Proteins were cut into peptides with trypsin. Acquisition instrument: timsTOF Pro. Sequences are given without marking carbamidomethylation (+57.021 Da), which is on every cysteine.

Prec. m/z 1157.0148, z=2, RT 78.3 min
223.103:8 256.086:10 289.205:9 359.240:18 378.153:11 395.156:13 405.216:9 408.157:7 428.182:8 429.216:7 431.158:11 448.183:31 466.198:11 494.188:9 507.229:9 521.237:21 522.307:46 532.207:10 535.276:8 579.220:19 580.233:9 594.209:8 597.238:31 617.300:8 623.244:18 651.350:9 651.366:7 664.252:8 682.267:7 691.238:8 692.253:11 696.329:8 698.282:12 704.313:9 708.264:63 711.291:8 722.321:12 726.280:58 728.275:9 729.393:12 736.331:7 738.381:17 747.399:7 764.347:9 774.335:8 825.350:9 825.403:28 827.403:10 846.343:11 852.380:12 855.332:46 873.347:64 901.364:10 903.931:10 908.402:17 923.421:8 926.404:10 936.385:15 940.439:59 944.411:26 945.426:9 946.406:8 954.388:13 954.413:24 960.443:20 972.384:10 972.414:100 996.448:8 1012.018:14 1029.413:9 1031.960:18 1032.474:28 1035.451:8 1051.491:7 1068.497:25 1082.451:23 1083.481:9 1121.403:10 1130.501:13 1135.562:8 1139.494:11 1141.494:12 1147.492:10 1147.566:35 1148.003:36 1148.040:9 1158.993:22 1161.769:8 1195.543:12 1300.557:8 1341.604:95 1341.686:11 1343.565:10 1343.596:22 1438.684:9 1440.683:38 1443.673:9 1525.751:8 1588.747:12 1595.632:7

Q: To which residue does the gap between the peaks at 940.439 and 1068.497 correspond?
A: A residue mass of 128.059, that of glutamine (Q), matches the observed gap of 128.058.

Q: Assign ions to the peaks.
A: 359.24 y3 +AIR | 522.31 y4 +Y | 651.35 y5 +E | 738.38 y6 +S | 825.40 y7 +S | 940.44 y8 +D | 1068.50 y9 +Q | 1341.60 y11 +WS | 1440.68 y12 +V | 1031.96 y18^2+ | 395.16 b4 | 466.20 b5 +A | 597.24 b6 +M | 726.28 b7 +E | 873.35 b8 +F | 972.41 b9 +V | 923.42 y8-NH3 | 448.18 b5-H2O | 579.22 b6-H2O | 708.26 b7-H2O | 855.33 b8-H2O | 954.41 b9-H2O | 698.28 a7 | 1148.00 p-H2O^2+ | 408.16 int MEF | 507.23 int MEFV

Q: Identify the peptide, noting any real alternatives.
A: SYGSAMEFVWSQDSSEYAIR (confidence 99%)

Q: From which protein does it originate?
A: Coatomer subunit beta' (EDS130_LOCUS9459, A0A813Z7S6, Adineta ricciae), residues 389 to 408; the same sequence is also encoded elsewhere (other genes: 8).

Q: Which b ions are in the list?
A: b4, b5, b6, b7, b8 and b9.